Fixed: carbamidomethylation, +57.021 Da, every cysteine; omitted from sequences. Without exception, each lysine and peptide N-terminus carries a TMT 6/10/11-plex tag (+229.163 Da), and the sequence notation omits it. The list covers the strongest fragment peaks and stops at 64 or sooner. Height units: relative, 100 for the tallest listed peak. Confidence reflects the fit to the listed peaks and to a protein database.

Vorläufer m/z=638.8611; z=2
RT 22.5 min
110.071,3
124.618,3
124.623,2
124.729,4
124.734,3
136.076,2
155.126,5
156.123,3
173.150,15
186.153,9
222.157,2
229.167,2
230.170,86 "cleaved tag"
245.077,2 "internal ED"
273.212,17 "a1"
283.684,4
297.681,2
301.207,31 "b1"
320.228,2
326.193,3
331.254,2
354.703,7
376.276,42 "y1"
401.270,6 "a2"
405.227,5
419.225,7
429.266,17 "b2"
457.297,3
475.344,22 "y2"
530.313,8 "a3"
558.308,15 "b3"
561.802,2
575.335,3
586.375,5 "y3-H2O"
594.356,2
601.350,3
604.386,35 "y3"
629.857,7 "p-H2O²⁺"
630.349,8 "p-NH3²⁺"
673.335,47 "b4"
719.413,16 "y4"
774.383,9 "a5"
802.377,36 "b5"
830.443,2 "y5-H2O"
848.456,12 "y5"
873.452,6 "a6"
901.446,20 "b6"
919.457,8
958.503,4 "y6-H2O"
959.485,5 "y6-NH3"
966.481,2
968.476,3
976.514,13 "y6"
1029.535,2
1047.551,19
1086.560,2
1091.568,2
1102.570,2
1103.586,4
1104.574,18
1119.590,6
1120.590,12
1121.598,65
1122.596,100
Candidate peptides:
1. AQEDEVK (confident, 99%)
Modified residues: only the fixed ones | Monoisotopic mass: 1275.7076 Da | Mass error: +0.0 ppm | Explained intensity: 58% | Bond coverage: 6 of 6 | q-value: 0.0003 | Organism: Rattus norvegicus | Observed mass: 1275.708 Da | Order taken from the database: none

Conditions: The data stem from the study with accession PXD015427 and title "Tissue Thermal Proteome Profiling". The material is from Rattus norvegicus. Heated tissue or blood lysates processed with modified SP3, trypsin digestion, TMT10 labelling; shotgun LC-MS/MS on Q Exactive and Orbitrap Fusion Lumos. Digestion protease: trypsin. The fragments were produced by HCD.